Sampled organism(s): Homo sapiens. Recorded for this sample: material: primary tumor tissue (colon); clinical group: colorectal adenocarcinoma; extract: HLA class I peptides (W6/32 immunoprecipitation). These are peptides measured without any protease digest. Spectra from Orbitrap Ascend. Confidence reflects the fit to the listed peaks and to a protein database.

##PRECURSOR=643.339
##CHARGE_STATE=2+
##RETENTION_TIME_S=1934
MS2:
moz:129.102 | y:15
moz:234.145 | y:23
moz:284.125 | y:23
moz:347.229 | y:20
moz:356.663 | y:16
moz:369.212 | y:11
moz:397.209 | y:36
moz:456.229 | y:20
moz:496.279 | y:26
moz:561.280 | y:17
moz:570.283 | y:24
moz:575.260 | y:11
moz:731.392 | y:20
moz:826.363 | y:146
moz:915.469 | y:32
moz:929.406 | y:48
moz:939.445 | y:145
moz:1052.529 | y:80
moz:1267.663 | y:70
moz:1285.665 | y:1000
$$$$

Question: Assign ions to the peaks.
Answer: 234.145 (y2 +SK) | 347.229 (y3 +L) | 575.260 (b5) | 356.663 (b6^2 +H) | 826.363 (b7 +N) | 939.445 (b8 +I) | 1052.529 (b9 +L) | 570.283 (b10^2 +S) | 129.102 (y1-18) | 561.280 (b10-18^2) | 1285.665 (prec)

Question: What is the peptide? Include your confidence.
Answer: RSMEAHNILSK
Est. probability: 99%
Other possibilities: none in contention

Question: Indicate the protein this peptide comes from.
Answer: RNA polymerase II subunit A C-terminal domain phosphatase SSU72 (SSU72, Q9NP77), residues 18 to 28.

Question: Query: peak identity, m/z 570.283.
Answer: mz=570.283; ion=b10^2; description=the first 10 residues (RSMEAHNILS), charge 2+